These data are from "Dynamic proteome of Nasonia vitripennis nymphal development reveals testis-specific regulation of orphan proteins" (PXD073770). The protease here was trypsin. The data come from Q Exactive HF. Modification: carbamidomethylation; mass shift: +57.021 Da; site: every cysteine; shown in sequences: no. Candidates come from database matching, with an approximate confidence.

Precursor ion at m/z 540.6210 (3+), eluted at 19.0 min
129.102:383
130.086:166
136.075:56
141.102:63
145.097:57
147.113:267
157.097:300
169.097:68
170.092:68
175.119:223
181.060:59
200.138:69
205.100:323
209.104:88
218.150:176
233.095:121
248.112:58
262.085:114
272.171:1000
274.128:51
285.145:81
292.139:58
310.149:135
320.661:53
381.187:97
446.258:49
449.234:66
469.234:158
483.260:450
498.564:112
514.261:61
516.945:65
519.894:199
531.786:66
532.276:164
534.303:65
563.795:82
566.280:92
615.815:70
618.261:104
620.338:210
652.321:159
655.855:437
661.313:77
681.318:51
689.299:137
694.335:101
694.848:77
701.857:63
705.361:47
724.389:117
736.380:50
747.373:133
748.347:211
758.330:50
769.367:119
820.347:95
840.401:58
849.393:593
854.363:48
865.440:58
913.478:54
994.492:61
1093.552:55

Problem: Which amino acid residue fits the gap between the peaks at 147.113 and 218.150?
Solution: The residue mass of alanine (A) is 71.037, which matches the gap of 71.037.

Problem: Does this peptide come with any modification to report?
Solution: No.

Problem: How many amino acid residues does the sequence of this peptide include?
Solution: Number of residues: 16.

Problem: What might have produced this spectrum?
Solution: ATHALGRPGTPDEVAK - 99%

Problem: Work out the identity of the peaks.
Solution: 147.113: y1 | 218.150: y2 | 446.258: y4 | 563.795: y11++ | 620.338: y12++ | 655.855: y13++ | 724.389: y14++ | 483.260: y14+++ | 516.945: y15+++ | 310.149: b3 | 381.187: b4 | 652.321: b13++ | 701.857: b14++ | 129.102: y1-H2O | 130.086: y1-NH3 | 200.138: y2-H2O | 292.139: b3-H2O | 145.097: a2